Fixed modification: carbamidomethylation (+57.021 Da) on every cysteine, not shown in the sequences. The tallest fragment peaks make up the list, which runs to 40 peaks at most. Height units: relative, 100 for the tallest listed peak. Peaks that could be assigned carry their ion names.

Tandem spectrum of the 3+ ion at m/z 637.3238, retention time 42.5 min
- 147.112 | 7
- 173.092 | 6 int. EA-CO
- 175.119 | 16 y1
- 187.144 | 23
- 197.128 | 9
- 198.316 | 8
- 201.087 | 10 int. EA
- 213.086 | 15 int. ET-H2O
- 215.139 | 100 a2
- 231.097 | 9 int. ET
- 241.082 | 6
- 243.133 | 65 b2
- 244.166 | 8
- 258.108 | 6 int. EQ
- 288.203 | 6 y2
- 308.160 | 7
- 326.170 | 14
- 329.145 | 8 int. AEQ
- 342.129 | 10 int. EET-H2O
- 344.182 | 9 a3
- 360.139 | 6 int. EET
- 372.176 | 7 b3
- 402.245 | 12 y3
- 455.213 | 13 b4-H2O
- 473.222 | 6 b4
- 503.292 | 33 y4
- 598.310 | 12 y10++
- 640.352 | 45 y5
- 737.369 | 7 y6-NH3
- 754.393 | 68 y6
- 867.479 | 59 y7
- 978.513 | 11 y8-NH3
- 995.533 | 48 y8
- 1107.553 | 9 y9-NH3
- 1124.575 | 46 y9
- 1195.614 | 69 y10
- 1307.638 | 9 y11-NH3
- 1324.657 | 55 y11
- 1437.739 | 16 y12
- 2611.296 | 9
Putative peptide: LEETLEAEQLNHTNLR
Estimated probability: 0.99
Mods: none | Chemical formula: C80H132N24O30 | Theoretical neutral mass: 1908.9541 Da | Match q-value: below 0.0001 | Precursor neutral mass: 1908.950 Da | Residues the ladder does not order: L1-E2

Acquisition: Species sampled: Schistosoma mansoni. Sample conditions: material: esophageal fragment of adult worm; time: adult, 45 days after mouse infection. enzyme=trypsin. Tandem mass spectra were obtained on Q Exactive HF.